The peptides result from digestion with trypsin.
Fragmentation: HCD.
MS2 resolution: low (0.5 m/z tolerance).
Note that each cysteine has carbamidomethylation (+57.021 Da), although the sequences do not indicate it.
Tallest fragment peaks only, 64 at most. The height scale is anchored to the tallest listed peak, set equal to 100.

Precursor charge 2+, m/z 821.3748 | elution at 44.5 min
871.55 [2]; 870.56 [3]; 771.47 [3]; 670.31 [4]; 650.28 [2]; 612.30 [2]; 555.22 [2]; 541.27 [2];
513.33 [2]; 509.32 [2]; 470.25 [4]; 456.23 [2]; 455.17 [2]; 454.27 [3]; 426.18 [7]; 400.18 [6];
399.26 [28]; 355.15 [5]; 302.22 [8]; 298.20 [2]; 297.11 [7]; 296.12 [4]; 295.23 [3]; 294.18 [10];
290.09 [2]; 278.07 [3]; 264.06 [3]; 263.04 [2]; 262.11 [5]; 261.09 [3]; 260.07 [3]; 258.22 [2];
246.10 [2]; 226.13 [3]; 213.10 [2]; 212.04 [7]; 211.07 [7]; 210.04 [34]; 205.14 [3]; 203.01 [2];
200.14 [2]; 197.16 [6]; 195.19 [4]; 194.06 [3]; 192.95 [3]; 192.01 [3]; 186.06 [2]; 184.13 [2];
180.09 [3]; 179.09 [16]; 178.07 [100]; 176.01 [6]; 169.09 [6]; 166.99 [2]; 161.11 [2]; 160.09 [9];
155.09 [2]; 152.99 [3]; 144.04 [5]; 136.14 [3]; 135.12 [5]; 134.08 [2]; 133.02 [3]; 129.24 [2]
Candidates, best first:
  VTDPQEAECVNPPVS - 90%
Theoretical neutral mass: 1640.7352 Da | Precursor mass error: -0.1 ppm | Matched intensity: 14% | Specificity: one end was not made by the enzyme | Stretches of unproven order: V1-Q5, A7-C9, V10-N11, V14-S15
Assigned peaks: y(2) (205.14); y(3) (302.22); y(4) (399.26); y(6) (612.30); b(5) (541.27); b(6) (670.31); y(4) iso1 (400.18)